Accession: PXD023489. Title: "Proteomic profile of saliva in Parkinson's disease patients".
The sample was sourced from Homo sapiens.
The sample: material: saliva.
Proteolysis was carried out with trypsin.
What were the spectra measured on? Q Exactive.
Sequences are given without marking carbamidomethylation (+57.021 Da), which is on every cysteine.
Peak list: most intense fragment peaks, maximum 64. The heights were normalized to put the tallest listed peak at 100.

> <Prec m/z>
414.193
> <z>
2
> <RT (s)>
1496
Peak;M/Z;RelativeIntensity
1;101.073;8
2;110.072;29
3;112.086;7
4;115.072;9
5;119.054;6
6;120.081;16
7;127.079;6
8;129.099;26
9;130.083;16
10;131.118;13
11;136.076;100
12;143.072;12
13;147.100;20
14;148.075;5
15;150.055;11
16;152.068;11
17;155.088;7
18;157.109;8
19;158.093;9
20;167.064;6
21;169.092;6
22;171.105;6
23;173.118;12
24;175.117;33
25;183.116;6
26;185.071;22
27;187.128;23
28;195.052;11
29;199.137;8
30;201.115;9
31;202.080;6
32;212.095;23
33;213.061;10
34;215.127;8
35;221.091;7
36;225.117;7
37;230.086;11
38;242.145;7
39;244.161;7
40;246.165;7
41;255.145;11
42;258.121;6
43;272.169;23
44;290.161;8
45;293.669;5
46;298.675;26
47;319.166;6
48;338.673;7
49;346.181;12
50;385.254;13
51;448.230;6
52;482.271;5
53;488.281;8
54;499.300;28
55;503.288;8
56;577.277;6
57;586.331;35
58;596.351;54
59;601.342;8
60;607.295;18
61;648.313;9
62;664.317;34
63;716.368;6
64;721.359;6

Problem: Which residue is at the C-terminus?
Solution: Arginine, R.

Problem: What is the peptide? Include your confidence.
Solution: YGGGFGGGR (almost certain)

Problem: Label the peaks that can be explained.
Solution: 112.086 immonium R-NH3, 120.081 immonium F, 136.076 immonium Y, 157.109 y1-H2O+, 158.093 y1-NH3+, 175.117 y1+, 221.091 b2+, 346.181 y4+, 607.295 y7+, 664.317 y8+